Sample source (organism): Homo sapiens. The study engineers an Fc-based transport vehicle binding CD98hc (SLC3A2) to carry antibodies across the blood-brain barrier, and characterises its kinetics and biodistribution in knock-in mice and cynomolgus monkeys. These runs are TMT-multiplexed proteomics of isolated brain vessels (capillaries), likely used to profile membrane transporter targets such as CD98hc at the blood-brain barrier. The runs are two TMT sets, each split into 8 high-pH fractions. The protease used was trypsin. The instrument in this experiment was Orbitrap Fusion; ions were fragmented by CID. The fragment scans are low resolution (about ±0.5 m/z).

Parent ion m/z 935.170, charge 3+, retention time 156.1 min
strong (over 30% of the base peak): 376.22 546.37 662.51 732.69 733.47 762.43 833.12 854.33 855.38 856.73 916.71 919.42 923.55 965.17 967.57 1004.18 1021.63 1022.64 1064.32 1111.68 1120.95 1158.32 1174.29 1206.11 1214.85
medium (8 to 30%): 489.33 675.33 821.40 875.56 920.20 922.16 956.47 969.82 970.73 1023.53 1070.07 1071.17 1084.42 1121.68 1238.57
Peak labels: 1214.85: b(23)^2, 546.37: y(3), 762.43: y(5), 1021.63: b(19)^2, 965.17: b(18)^2, 376.22: y(1), 1174.29: y(20)^2, 1158.32: b(22)^2, 732.69: y(12)^2, 875.56: y(6), 1238.57: b(11), 956.47: b(18)-H2O^2 or b(18)-NH3^2, 675.33: y(4), 489.33: y(2)
Call: TLNQPDSQLQLTTGNGLFLSEGLK[TMT6plex], 0.90
PTMs: a TMT 6/10/11-plex tag on K24
Molecular formula: C120[13C]4H204N31[15N]O41
Bond coverage: 9 of 23
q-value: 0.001
Source protein: Alpha-1-antitrypsin (SERPINA1, P01009)
Neutral mass: 2802.488 Da